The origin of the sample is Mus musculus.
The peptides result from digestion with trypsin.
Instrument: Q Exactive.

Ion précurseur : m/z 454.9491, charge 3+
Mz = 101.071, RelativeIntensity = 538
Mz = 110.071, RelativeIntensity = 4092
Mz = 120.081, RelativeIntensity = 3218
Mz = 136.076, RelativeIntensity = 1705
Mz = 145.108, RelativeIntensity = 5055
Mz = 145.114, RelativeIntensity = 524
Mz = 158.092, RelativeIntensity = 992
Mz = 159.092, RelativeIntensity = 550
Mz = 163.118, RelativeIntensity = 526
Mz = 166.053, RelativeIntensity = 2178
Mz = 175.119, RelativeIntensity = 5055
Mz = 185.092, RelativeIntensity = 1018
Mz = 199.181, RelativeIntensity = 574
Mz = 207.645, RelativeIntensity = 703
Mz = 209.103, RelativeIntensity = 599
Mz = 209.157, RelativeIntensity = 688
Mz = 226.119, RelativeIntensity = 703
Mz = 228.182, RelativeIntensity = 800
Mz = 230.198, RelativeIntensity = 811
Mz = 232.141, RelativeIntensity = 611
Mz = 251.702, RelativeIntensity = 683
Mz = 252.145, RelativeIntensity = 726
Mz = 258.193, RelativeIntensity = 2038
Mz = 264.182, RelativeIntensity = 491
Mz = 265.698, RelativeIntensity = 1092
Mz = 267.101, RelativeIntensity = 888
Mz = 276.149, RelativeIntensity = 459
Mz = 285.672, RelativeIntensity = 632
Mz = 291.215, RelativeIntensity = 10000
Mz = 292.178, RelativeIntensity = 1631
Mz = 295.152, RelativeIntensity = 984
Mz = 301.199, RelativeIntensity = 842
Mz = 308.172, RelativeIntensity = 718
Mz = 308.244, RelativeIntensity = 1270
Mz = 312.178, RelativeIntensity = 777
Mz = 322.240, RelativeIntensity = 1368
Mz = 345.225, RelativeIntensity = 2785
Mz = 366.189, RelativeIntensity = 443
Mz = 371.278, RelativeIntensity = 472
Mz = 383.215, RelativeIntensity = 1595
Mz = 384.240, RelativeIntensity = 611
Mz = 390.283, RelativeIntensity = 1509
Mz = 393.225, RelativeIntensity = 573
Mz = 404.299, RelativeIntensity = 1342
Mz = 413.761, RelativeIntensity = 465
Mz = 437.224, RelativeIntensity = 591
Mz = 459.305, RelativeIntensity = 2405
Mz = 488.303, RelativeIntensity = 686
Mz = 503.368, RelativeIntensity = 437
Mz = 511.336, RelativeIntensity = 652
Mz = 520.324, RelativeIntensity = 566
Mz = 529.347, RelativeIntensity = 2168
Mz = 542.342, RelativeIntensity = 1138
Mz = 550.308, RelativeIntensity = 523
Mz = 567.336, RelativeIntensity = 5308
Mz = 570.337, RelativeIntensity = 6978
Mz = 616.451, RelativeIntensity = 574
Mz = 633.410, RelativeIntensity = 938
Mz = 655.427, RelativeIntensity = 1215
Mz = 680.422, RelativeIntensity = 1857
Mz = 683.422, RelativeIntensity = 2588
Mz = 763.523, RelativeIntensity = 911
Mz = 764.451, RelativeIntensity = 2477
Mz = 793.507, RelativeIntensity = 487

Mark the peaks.
570.337 (b4); 567.336 (y5); 145.108 (tag ion); 175.119 (y1); 110.071 (imm. H); 345.225 (b2); 683.422 (b5); 258.193 (b1); 680.422 (y6); 383.215 (y3); 655.427 (a5); 542.342 (a4); 158.092 (y1-NH3); 295.152 (y2-NH3); 230.198 (a1); 312.178 (y2); 437.224 (y4-NH3); 393.225 (int LAAH); 101.071 (imm. Q); 550.308 (y5-NH3); 793.507 (y7); 366.189 (y3-NH3)

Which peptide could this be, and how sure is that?
[+144.1021]-ISPQLLLAAHR - 0.99

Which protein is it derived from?
Metal transporter CNNM4 (Cnnm4, Q69ZF7), residues 543 to 553.